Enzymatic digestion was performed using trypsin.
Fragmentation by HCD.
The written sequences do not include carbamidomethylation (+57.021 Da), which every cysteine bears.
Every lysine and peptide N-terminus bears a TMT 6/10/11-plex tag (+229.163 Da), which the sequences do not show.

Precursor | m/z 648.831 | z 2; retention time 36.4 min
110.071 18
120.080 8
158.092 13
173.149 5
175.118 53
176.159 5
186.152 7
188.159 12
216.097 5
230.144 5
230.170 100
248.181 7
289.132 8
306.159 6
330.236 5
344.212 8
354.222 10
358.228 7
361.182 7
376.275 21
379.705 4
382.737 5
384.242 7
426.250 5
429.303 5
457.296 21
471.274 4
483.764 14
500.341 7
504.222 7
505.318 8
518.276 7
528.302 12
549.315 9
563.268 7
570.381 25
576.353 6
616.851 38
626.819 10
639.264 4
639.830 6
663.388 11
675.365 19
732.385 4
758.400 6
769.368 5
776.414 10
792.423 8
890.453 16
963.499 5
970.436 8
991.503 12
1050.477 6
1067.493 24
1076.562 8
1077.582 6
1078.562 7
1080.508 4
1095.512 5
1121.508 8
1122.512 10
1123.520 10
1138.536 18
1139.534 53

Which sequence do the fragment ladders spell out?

Precursor neutral mass is 1295.647 Da (m/z 648.831, charge state 2+).

From a start of water plus a proton (19.018), the y ions read from the C-terminal end:
y1 175.118: +156.100 = R
y2 306.159: +131.041 = M
y? 769.368: +463.209 = residues not identified by this step
y? 970.436: +201.068 = a gap that could be N + S
Last y ion to whole peptide (MH+): 326.22 = P with the terminal +229.16

The b ladder begins at 1.007 (a proton) and is read from the N-terminus:
b2 384.242: +383.235 = a gap that could be G + P, after taking off the terminal +229.16
b3 471.274: +87.032 = S
b4 528.302: +57.028 = G
b5 675.365: +147.063 = F
b6 776.414: +101.049 = T
b7 890.453: +114.039 = N
b8 991.503: +101.050 = T
Mass difference, last b ion to MH+ minus H2O: 287.14 = a gap that could be M + R, or T + W

Between the cleavages of b 384.242 and y 970.436, by the precursor mass: 57.02 = G

Answer: the peptide is PGSGFTNTMR, with calculated mass 1295.650 Da.

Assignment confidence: 0.99
Annotated peaks: imm F 120.08 | y1-NH3 158.09 | y1 175.12 | whole tag 230.17 | y2-NH3 289.13 | y2 306.16 | b2 384.24 | b3 471.27 | y4-NH3 504.22 | b4 528.30 | precursor-H2O(2+) 639.83 | b5 675.37 | b6-H2O 758.40 | y6 769.37 | b6 776.41 | b7 890.45 | y9 970.44 | b8 991.50